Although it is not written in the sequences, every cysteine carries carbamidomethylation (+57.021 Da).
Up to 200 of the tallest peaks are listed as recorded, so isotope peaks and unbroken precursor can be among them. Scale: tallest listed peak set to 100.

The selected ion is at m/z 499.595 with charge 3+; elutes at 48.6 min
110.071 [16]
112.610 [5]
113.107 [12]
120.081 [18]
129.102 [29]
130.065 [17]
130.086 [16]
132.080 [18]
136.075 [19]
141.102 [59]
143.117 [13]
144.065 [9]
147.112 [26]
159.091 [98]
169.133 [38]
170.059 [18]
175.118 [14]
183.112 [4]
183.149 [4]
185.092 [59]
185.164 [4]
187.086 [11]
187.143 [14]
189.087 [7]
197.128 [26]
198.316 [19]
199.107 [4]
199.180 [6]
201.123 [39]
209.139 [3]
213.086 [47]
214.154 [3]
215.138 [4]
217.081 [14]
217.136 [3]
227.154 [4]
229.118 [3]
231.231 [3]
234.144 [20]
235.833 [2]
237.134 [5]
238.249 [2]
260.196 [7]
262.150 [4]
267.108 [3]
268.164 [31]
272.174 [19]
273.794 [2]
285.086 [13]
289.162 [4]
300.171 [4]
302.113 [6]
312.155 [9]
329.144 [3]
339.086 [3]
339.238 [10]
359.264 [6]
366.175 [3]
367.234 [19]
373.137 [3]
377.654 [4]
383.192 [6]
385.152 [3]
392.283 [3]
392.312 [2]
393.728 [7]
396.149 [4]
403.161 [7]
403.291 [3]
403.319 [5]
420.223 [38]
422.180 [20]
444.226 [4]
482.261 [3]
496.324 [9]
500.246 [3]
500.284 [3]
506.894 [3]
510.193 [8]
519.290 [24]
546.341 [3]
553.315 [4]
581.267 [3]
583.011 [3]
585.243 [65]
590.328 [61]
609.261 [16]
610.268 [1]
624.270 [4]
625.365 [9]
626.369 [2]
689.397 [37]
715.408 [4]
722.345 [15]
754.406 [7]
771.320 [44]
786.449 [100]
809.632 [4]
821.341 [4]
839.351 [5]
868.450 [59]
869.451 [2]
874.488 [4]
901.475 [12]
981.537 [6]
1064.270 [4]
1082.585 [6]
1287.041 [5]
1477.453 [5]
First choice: IWDTINEEHVLK (almost certain, 98%)
Mods: none | Formula: C68H105N17O21 | Calculated mass: 1495.7671 Da | Intensity explained: 21% | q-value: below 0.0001 | Taxon: Schistosoma mansoni
Explained peaks:
immonium W 159.091
y7 868.450
y1-H2O 129.102
y1 147.112
a2 272.174
y1-NH3 130.086
immonium H 110.071
y5 625.365
y4 496.324
y6 754.406
y2 260.196
y8 981.537
y9 1082.585
y3 359.264
b2 300.171
y8-H2O(2+) 482.261
y7 isotope 869.451
y5 isotope 626.369

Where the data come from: Derived from Schistosoma mansoni. Protein digestion was performed with trypsin. The instrument was Q Exactive HF.